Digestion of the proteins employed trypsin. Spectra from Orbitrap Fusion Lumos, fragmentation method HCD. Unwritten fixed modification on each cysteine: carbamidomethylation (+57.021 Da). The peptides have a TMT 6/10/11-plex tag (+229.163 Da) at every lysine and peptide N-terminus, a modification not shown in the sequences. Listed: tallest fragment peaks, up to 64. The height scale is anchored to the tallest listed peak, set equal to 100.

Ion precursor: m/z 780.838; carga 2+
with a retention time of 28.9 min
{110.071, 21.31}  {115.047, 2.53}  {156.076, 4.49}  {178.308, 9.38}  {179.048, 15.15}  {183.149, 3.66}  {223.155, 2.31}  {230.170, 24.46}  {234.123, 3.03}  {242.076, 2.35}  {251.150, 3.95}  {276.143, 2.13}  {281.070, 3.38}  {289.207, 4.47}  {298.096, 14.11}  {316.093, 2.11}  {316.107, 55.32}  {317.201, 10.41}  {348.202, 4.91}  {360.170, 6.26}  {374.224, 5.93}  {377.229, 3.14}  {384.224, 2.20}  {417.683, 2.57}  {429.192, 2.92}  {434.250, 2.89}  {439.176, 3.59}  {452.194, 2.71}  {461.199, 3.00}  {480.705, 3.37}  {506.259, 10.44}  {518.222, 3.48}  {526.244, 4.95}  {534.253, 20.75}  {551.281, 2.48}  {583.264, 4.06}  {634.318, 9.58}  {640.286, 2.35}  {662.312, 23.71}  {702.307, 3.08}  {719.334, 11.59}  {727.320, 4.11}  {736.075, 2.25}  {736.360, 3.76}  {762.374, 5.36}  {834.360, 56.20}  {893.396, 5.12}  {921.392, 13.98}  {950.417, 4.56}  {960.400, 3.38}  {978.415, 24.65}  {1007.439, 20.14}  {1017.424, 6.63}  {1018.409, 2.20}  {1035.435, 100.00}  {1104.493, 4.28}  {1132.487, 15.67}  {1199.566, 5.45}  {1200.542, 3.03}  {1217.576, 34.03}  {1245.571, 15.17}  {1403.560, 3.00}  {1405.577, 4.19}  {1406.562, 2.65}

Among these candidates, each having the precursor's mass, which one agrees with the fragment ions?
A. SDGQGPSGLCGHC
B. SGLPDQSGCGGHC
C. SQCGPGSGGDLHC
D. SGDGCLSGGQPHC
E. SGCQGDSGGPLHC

E.

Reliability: 99%
Assignments: 110.071 is imm H; 179.048 is y(1); 223.155 is internal LH-CO; 230.170 is whole tag; 251.150 is internal LH; 289.207 is a(1); 298.096 is y(2)-H2O; 316.107 is y(2); 317.201 is b(1); 348.202 is internal PLH; 374.224 is b(2); 429.192 is y(3); 506.259 is a(3); 526.244 is y(4); 534.253 is b(3); 583.264 is y(5); 634.318 is a(4); 640.286 is y(6); 662.312 is b(4); 702.307 is b(5)-NH3; 719.334 is b(5); 727.320 is y(7); 834.360 is b(6); 893.396 is a(7); 921.392 is b(7); 950.417 is a(8); 960.400 is b(8)-H2O; 978.415 is b(8); 1007.439 is a(9); 1017.424 is b(9)-H2O; 1018.409 is b(9)-NH3; 1035.435 is b(9); 1104.493 is a(10); 1132.487 is b(10); 1217.576 is a(11); 1245.571 is b(11)